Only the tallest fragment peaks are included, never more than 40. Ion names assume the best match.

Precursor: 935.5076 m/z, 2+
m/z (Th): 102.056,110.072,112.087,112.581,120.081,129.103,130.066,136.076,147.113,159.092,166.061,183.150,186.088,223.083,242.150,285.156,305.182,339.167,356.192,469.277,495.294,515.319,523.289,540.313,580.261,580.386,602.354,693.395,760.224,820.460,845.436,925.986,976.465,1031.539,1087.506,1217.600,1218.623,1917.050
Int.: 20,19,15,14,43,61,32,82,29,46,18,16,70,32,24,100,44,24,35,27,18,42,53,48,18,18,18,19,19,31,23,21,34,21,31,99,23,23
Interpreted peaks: 102.056 immonium E, 129.103 y1-18, 147.113 y1, 186.088 b2, 242.150 int. LQ, 285.156 b3, 305.182 y3, 339.167 b4-17, 356.192 b4, 469.277 b5, 515.319 y5, 523.289 b6-17, 540.313 b6, 602.354 y6, 845.436 y8, 1087.506 y10-17
Call: NAVALAILQMENSPISAK [firm]
Molecular formula: C81H140N22O26S
Monoisotopic mass: 1869.0030 Da
Mass error: -1.2 ppm
Intensity explained: 50%
From protein: H/ACA ribonucleoprotein complex subunit 2 (Tb09.160.3670, Q38F38)
Residues: 97-114
Taxon: Trypanosoma brucei

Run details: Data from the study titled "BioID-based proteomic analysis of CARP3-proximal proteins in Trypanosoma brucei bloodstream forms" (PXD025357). The sample comes from Trypanosoma brucei. The sample: material: cells; time: bloodstream form. The enzyme used for digestion was trypsin. Data acquired on Q Exactive. Processing: isotope clusters collapsed and converted to charge 1; other peaks left as measured.